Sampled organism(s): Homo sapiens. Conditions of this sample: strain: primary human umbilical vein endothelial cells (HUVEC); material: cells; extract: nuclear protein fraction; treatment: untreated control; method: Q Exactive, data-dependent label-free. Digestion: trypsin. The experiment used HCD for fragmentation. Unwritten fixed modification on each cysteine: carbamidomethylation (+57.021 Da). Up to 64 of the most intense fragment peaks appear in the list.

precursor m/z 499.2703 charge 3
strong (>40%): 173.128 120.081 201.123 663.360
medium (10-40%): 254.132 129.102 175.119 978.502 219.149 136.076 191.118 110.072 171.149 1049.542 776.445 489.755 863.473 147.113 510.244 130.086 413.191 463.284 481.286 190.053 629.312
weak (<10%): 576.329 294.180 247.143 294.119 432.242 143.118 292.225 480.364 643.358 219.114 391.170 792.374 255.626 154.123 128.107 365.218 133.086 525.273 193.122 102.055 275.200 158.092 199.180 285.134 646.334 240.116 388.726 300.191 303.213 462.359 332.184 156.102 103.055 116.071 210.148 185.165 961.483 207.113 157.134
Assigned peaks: {"120.08": "imm. F", "158.09": "y1-NH3", "173.13": "a2", "175.12": "y1", "191.12": "internal-FA-CO", "201.12": "b2", "219.11": "internal-FA", "219.15": "internal-VF-CO", "247.14": "internal-VF", "300.19": "b3", "303.21": "y2", "332.18": "y5++", "388.73": "y6++", "432.24": "y7++", "489.76": "y8++", "525.27": "y9++", "576.33": "y4", "646.33": "y5-NH3", "663.36": "y5", "776.45": "y6", "863.47": "y7", "961.48": "y8-NH3", "978.50": "y8", "1049.54": "y9"}
Likeliest peptide: SLVFAN(+0.98)SISCIKR
Assignment confidence: 99%
Modifications: deamidation on N6
Calculated mass: 1494.7864 Da
Protein match: ATP-dependent RNA helicase DDX24 (DDX24, Q9GZR7)
Species: Homo sapiens
Order not fixed by the main ion series: S1-L2, C10-I11